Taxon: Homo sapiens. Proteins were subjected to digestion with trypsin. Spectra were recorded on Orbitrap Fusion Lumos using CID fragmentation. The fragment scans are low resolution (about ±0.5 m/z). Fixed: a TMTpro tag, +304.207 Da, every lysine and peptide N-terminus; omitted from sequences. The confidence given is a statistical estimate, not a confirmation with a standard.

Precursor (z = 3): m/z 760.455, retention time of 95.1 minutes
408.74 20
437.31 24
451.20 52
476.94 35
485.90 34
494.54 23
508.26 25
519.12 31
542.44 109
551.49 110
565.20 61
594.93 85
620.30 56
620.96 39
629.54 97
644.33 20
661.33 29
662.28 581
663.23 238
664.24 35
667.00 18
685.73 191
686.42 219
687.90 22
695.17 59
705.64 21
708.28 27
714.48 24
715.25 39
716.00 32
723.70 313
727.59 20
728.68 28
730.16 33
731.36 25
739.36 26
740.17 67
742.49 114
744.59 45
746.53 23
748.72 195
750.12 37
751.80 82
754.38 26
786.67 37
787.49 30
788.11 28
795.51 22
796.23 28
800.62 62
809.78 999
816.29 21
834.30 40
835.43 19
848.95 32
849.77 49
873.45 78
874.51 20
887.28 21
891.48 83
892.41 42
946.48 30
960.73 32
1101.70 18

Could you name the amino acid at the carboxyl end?
Residue: lysine (K).

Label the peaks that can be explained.
mz,ion
451.20,y1 +K
508.26,y2 +G
565.20,y3 +G
662.28,y4 +P
834.30,y6 +AT
891.48,y7 +G
715.25,b4
551.49,b8²⁺
594.93,b9²⁺ +S
723.70,b12²⁺ +SLG
809.78,b14²⁺ +AT
644.33,y4-H2O
629.54,b10-H2O²⁺
685.73,b11-H2O²⁺
663.23,y4 isotope
835.43,y6 isotope
892.41,y7 isotope

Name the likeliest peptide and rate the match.
TIPVATTLSSLGATPGGK (high, 99%)

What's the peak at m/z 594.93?
The signal at m/z 594.93 corresponds to b9²⁺, namely the first 9 residues (TIPVATTLS), charge 2+.

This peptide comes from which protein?
KAT8 regulatory NSL complex subunit 3 (KANSL3, Q9P2N6), residues 805 to 822.